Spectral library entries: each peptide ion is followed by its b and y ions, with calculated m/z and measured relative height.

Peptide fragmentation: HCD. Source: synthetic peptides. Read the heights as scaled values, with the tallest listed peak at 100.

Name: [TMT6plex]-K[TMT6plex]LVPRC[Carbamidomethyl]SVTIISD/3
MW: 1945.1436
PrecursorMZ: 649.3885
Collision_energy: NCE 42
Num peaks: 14
134.0448 46 y1
221.0768 92 y2
294.2177 53 b1++
350.7597 32 b2++
400.2939 60 b3++
526.8708 15 b5++
587.4281 43 b1
606.8862 5 b6++
650.4022 44 b7++
699.9364 45 b8++
750.4603 100 b9++
799.5806 29 b3
807.0023 17 b10++
1299.7971 4 b7

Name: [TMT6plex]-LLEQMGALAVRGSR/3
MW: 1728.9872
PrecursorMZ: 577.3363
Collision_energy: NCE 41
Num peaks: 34
175.1190 41 y1
238.1404 3 y4++
262.1510 3 y2
287.6746 5 y5++
319.1725 33 y3
323.1932 8 y6++
343.2543 56 b1
379.7352 8 y7++
415.2538 8 y8++
443.7645 10 y9++
456.3383 58 b2
475.2736 3 y4
509.2847 11 y10++
573.3140 34 y11++
574.3420 8 y5
585.3809 100 b3
637.8353 25 y12++
645.3791 11 y6
694.3774 49 y13++
706.4183 4 b11++
713.4395 88 b4
758.4631 7 y7
778.4450 18 b13++
829.5002 4 y8
844.4800 19 b5
886.5217 15 y9
901.5015 32 b6
972.5386 27 b7
1017.5622 8 y10
1085.6227 6 b8
1145.6207 4 y11
1156.6598 2 b9
1255.7281 1 b10
1274.6633 3 y12

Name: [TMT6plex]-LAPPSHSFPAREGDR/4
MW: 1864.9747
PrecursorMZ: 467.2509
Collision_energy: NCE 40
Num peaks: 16
175.1190 25 y1
343.2543 35 b1
347.1674 5 y3
391.1916 2 y10+++
400.7041 7 y7++
414.2914 100 b2
460.2636 2 b7++
474.2383 5 y8++
476.2100 4 y4
511.3441 4 b3
517.7543 18 y9++
586.2838 5 y10++
629.7998 6 y11++
678.3262 4 y12++
695.4290 6 b5
800.4009 1 y7

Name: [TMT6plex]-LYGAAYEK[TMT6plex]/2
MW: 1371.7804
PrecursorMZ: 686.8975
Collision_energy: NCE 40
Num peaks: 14
343.2543 100 b1
376.2757 57 y1
505.3183 30 y2
506.3176 40 b2
563.3391 57 b3
634.3762 56 b4
668.3817 24 y3
705.4133 34 b5
739.4188 16 y4
810.4559 6 y5
867.4774 16 y6
868.4766 13 b6
997.5192 5 b7
1030.5406 13 y7

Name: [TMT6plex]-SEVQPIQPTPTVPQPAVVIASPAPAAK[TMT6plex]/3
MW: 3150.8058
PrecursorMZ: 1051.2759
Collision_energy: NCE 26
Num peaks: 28
308.2050 4 y4++
376.2757 6 y1
392.2499 5 y6++
435.7660 2 y7++
447.3128 3 y2
545.3132 3 b3
615.4027 29 y4
673.3718 23 b4
686.4398 4 y5
710.9399 10 y13++
783.4926 100 y6
823.4955 25 y15++
870.5247 53 y7
873.0298 2 y16++
883.5087 15 b6
941.5618 38 y8
972.0800 3 y18++
1011.5672 55 b7
1054.6458 22 y9
1071.1302 4 y20++
1153.7142 18 y10
1209.6677 23 b9
1252.7826 3 y11
1407.7681 3 b11
1420.8726 6 y13
1506.8365 42 b12
1645.9839 8 y15
1731.9479 5 b14